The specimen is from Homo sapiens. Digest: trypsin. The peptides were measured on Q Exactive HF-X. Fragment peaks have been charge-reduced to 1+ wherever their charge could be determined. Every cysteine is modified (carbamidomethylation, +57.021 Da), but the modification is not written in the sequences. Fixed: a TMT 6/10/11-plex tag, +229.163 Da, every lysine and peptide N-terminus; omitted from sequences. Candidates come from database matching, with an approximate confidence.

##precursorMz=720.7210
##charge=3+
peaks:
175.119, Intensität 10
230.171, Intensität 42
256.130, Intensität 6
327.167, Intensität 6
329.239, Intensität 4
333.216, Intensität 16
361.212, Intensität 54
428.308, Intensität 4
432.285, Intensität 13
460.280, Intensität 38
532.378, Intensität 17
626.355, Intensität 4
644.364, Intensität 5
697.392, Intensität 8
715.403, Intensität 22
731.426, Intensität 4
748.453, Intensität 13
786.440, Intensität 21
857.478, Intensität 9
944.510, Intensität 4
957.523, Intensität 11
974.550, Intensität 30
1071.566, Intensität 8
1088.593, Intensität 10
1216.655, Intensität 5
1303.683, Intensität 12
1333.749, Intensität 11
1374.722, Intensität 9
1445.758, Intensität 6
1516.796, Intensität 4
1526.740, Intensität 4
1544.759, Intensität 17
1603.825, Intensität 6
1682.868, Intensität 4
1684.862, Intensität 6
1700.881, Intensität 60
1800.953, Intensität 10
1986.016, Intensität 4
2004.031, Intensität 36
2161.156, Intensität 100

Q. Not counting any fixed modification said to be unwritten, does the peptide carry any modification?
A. No, none to report.

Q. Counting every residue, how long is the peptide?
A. The peptide is 16 residues long.

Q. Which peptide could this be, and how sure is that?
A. {"MVPSAAASQNPESEKR": "99%"}

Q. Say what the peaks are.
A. 175.119 (y(1)); 230.171 (whole tag); 256.130 (int. PSA); 327.167 (int. PSAA); 333.216 (a(1)); 361.212 (b(1)); 432.285 (a(2)); 460.280 (b(2)); 532.378 (y(2)); 626.355 (b(4)-H2O); 644.364 (b(4)); 697.392 (b(5)-H2O); 715.403 (b(5)); 731.426 (y(4)-NH3); 748.453 (y(4)); 786.440 (b(6)); 857.478 (b(7)); 944.510 (b(8)); 957.523 (y(6)-NH3); 974.550 (y(6)); 1071.566 (y(7)-NH3); 1088.593 (y(7)); 1216.655 (y(8)); 1303.683 (y(9)); 1374.722 (y(10)); 1445.758 (y(11)); 1516.796 (y(12)); 1603.825 (y(13)); 1682.868 (y(14)-H2O); 1700.881 (y(14))

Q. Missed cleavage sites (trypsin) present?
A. No cut occurred after K15, so the count is 1.

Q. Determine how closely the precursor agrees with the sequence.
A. A theoretical m/z of 720.7210 puts the error at +0.1 ppm.